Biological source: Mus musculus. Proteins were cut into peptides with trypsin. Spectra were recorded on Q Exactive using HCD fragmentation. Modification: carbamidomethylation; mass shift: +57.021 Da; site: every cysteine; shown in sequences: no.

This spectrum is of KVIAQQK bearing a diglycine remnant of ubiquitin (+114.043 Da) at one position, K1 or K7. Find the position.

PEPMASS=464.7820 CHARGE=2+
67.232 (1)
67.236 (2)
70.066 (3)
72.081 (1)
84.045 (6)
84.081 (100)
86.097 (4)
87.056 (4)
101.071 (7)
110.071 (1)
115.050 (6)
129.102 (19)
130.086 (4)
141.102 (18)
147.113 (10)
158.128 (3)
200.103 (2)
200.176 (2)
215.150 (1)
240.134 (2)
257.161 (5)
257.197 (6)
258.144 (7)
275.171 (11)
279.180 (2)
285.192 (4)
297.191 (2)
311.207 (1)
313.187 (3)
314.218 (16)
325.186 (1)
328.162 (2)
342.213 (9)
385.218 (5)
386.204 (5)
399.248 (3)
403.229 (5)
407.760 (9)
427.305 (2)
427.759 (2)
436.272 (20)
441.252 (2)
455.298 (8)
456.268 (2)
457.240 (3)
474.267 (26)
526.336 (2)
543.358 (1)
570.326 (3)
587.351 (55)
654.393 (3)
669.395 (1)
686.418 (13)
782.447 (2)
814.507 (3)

It sits on K1: K[+114.0429]VIAQQK. The observation of y4 at 474.267, y5 at 587.351 and y6 at 686.418 is consistent with K1 and inconsistent with K7.

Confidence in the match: confident
Labelled peaks: y1 = 147.113, y2 = 275.171, y3 = 403.229, y4 = 474.267, y5 = 587.351, y6 = 686.418, b2 = 342.213, b3 = 455.298, b4 = 526.336, b5 = 654.393, b6 = 782.447, y1-H2O = 129.102, y1-NH3 = 130.086, y2-H2O = 257.161, y2-NH3 = 258.144, y3-H2O = 385.218, y3-NH3 = 386.204, y4-NH3 = 457.240, y5-NH3 = 570.326, y6-NH3 = 669.395, b2-NH3 = 325.186, a1 = 215.150, a2 = 314.218, a3 = 427.305, precursor-NH3++ = 456.268, int(AQ) = 200.103, int(IAQ) = 313.187, int(AQQ) = 328.162, Imm-V = 72.081, Imm-Q-NH3 = 84.045, Imm-K-NH3 = 84.081, Imm-L/I = 86.097, Imm-Q = 101.071